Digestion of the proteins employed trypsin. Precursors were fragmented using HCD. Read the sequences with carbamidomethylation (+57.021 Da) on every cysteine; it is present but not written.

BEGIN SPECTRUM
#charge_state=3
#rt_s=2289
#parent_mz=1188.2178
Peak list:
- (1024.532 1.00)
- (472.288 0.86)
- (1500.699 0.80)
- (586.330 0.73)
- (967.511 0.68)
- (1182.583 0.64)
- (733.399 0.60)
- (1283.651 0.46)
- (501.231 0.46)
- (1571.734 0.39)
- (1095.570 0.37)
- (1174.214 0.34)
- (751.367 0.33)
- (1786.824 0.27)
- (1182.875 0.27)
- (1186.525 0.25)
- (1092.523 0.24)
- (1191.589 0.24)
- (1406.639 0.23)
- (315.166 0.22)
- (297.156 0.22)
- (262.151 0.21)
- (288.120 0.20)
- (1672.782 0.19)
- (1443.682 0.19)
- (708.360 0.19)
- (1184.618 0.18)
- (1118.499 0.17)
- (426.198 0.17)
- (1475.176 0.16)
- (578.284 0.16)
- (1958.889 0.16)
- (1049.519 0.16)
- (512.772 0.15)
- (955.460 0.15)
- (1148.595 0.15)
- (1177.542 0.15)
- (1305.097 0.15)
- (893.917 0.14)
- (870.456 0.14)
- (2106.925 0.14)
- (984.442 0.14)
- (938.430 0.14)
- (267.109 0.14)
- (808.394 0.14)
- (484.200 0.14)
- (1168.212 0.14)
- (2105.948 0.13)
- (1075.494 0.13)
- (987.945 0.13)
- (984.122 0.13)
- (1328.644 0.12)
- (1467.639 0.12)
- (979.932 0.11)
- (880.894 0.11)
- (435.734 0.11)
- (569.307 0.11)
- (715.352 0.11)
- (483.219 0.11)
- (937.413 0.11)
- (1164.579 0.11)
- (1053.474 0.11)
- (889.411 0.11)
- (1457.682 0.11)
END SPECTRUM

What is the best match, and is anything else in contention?
(carb)-GLTEGLHGFHVHEFGDNTAGCTSAGPHFNPLSR
How sure: 99%

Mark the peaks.
262.151 y2, 267.109 int. HE, 288.120 int. TEG, 297.156 b3-H2O, 315.166 b3, 426.198 b4-H2O, 435.734 y7++, 472.288 y4, 483.219 b5-H2O, 501.231 b5, 512.772 y9++, 569.307 y5-NH3, 586.330 y5, 733.399 y6, 751.367 b7, 808.394 b8, 870.456 y7, 893.917 y17++, 937.413 b17-NH3++, 955.460 b9, 967.511 y8, 979.932 y19++, 987.945 b18-NH3++, 1024.532 y9, 1053.474 y20++, 1092.523 b10, 1095.570 y10, 1164.579 y11-H2O, 1186.525 y22++, 1191.589 b11, 1283.651 y12, 1328.644 b12, 1406.639 y26++, 1443.682 y13, 1457.682 b13, 1475.176 y27++, 1500.699 y14, 1571.734 y15, 1672.782 y16, 1786.824 y17, 1958.889 y19, 2105.948 y20

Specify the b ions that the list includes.
b3, b5, b7, b8, b9, b10, b11, b12 and b13.